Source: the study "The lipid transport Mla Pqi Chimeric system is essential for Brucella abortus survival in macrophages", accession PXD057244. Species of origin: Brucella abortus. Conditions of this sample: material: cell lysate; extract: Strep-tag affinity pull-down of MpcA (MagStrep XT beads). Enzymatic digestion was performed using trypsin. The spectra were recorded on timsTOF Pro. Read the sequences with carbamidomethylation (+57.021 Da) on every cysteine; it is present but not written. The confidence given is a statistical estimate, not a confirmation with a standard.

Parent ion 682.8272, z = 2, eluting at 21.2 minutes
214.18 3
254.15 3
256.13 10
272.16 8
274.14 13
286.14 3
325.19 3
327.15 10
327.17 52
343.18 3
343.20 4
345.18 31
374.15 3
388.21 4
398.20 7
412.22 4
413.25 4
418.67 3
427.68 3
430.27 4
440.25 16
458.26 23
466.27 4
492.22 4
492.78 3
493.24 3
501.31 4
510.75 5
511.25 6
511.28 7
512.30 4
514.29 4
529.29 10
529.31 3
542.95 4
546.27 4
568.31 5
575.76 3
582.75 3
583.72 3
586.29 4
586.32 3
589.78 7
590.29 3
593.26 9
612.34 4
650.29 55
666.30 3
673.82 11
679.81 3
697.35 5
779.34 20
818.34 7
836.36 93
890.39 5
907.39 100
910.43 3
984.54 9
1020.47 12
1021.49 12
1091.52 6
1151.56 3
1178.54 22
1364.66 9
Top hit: SVSAIAGEGTGMER
P(correct): 0.99
Elemental formula: C54H93N17O22S | Theoretical neutral mass: 1363.6402 Da | Explained intensity: 79% | Protein: PmbA (pmbA, Q579N4) | Order not shown by the fragments: S1-V2, G11-R14
Marked peaks:
m/z 492.22: y4
m/z 593.26: y5
m/z 650.29: y6
m/z 779.34: y7
m/z 836.36: y8
m/z 907.39: y9
m/z 1020.47: y10
m/z 510.75: y10++
m/z 1091.52: y11
m/z 546.27: y11++
m/z 1178.54: y12
m/z 589.78: y12++
m/z 274.14: b3
m/z 345.18: b4
m/z 458.26: b5
m/z 529.29: b6
m/z 586.32: b7
m/z 818.34: y8-H2O
m/z 256.13: b3-H2O
m/z 327.17: b4-H2O
m/z 440.25: b5-H2O
m/z 511.28: b6-H2O
m/z 568.31: b7-H2O
m/z 697.35: b8-H2O
m/z 430.27: a5
m/z 673.82: p-H2O++
m/z 254.15: int. SAI-H2O
m/z 272.16: int. SAI
m/z 511.25: y10++ 13C